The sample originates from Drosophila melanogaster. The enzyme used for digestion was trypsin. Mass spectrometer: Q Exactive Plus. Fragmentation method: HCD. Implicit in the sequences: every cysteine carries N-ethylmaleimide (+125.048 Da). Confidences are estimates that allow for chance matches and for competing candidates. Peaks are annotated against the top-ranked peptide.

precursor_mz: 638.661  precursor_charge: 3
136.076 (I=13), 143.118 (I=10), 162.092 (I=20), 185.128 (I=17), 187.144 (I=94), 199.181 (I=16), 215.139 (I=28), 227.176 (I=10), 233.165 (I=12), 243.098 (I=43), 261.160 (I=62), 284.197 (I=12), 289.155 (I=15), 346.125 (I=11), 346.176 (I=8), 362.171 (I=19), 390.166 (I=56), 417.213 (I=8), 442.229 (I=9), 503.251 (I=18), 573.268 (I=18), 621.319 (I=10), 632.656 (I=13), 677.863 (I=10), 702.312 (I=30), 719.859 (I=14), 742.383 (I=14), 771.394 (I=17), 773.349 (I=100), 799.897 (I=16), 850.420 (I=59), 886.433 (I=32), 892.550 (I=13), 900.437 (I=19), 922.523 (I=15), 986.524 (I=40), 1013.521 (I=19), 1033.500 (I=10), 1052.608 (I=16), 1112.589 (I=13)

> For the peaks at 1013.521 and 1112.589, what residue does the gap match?
The gap amounts to 99.068; the matching residue is valine (V) at residue mass 99.068.

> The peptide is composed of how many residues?
Its length is 16 residues.

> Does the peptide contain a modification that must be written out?
Yes, it has a heavy SILAC label on K13 and a heavy SILAC label on R16.

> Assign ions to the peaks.
y1+ 185.128
y6+ 771.394
y7+ 900.437
y8+ 1013.521
y9+ 1112.589
y10++ 621.319
y11++ 677.863
y12++ 742.383
y13++ 799.897
y14++ 850.420
b2+ 215.139
a2+ 187.144
parent-H2O+++ 632.656
internal-TDE 346.125

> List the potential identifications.
TLTDELEVIEGMK(+8)FDR(+10) 0.99